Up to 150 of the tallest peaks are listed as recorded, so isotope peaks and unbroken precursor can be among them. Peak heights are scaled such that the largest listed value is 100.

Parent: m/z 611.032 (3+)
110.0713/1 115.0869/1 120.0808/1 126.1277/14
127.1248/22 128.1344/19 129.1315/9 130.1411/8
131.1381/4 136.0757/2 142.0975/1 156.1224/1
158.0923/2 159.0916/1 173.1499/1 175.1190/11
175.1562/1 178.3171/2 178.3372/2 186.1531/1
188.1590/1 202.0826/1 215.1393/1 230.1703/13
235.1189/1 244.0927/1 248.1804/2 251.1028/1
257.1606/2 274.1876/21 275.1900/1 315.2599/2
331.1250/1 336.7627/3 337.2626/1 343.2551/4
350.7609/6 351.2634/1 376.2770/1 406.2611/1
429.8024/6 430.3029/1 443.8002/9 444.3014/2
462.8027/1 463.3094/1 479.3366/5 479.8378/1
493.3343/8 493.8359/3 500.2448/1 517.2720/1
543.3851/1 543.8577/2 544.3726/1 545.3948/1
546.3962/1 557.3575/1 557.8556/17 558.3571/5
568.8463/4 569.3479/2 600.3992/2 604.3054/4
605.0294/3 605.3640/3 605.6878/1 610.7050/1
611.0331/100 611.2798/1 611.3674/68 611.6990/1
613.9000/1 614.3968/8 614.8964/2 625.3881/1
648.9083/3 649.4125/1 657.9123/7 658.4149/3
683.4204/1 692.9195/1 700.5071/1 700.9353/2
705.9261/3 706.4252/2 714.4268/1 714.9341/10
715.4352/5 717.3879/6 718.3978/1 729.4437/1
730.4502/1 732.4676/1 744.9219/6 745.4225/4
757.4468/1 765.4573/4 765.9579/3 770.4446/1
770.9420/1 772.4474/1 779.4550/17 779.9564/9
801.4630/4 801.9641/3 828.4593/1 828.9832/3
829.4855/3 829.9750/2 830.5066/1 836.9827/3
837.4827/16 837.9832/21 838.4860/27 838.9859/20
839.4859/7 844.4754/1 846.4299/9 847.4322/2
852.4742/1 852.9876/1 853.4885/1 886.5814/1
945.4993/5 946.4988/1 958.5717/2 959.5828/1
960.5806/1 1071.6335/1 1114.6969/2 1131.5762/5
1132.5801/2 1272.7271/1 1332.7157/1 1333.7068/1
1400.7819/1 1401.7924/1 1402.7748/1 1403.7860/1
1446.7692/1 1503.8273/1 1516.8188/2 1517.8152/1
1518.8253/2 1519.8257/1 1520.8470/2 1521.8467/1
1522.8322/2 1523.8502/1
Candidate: [TMT6plex]-LK[TMT6plex]WVEISNEVR (secure)
Mods: a TMT 6/10/11-plex tag on the N-terminus and a TMT 6/10/11-plex tag on K2; Intensity explained: 71%; From protein: Nucleolar transcription factor 1 (UBTF, P17480); Residues: 70-80; Measured neutral mass: 1830.074 Da
Matched peaks: 126.13: tag reporter | 127.12: tag reporter | 128.13: tag reporter | 129.13: tag reporter | 130.14: tag reporter | 131.14: tag reporter | 158.09: y1-NH3 | 159.09: immonium W | 175.12: y1 | 202.08: internal SN | 230.17: cleaved tag | 244.09: internal NE | 257.16: y2-NH3 | 274.19: y2 | 275.19: y2 isotope | 315.26: a1 | 331.13: internal SNE | 343.26: b1 | 350.76: b2++ | 351.26: b2++ isotope | 443.80: b3++ | 444.30: b3++ isotope | 493.33: b4++ | 493.84: b4++ isotope | 500.24: y4-NH3 | 517.27: y4 | 557.86: b5++ | 558.36: b5++ isotope | 604.31: y5 | 605.03: precursor-H2O+++ | 605.36: precursor-H2O+++ isotope | 611.03: precursor+++ | 611.37: precursor+++ isotope | 611.70: precursor+++ 2nd isotope | 614.40: b6++ | 614.90: b6++ isotope | 648.91: b7-H2O++ | 649.41: b7-H2O++ isotope | 657.91: b7++ | 658.41: b7++ isotope | 700.51: b2 | 705.93: b8-H2O++ | 706.43: b8-H2O++ isotope | 714.93: b8++ | 715.44: b8++ isotope | 717.39: y6 | 718.40: y6 isotope | 744.92: y10++ | 745.42: y10++ isotope | 770.44: b9-H2O++ | 770.94: b9-NH3++ | 779.46: b9++ | 779.96: b9++ isotope | 828.98: b10++ | 829.49: b10++ isotope | 846.43: y7 | 847.43: y7 isotope | 945.50: y8 | 946.50: y8 isotope | 1114.70: b5 | 1131.58: y9 | 1132.58: y9 isotope

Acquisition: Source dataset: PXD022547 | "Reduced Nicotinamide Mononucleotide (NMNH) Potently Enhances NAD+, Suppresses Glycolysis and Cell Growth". Sample organism: Homo sapiens. The sample: material: cultured cells. Cleaved with trypsin. Fragment spectra were generated by HCD and measured on Orbitrap Fusion Lumos.